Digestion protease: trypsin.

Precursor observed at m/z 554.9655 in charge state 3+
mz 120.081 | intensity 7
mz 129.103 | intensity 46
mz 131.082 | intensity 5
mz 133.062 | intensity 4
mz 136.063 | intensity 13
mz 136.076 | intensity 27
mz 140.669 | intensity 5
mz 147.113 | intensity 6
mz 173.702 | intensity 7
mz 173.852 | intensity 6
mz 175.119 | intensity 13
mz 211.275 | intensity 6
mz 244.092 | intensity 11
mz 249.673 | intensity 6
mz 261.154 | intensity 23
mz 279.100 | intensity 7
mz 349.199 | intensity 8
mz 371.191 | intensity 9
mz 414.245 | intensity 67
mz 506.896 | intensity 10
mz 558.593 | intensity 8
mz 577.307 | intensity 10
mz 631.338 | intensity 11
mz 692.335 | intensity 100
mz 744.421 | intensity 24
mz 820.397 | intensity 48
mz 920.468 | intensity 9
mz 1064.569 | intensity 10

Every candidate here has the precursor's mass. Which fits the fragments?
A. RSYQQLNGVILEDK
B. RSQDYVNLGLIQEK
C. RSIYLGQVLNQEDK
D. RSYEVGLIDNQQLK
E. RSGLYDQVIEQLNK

E fits best. Counting the matched b and y ions gives 1 for A, 1 for B, 1 for C, 2 for D and 9 for E.

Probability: 0.99
Ion assignments:
y1-H2O	129.10
y2++	131.08
imm(Y)	136.08
y1	147.11
internal DQ	244.09
y2	261.15
internal IEQ	371.19
b4	414.25
b5	577.31
y5	631.34
b6	692.34
y6	744.42
b7	820.40